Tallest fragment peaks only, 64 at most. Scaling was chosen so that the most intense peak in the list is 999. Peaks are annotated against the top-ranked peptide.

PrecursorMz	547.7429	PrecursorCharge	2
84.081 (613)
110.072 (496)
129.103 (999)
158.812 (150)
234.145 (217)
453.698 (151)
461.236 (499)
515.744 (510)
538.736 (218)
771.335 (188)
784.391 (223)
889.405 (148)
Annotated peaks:
* 234.15 = y2+ +SK
* 129.10 = y1-H2O+
* 515.74 = precursor-CH4SO++
* 538.74 = precursor-H2O++
* 84.08 = imm(K-NH3)
* 110.07 = imm(H)
Possible sequences:
1. KMM(ox)DAMHSK, probability 25%
2. KM(ox)MDAMHSK, probability 20%
3. KMMDAM(ox)HSK, probability 10%
4. something unlisted, probability 45%
Same sequence; the site is what is uncertain.
Precursor neutral mass: 1093.471 Da

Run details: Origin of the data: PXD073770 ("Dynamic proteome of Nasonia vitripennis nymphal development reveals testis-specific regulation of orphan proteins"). The sample originates from Nasonia vitripennis. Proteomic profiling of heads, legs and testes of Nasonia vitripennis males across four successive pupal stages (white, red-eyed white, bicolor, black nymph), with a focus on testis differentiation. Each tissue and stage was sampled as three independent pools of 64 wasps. The digest was prepared with trypsin. Source instrument: Q Exactive HF.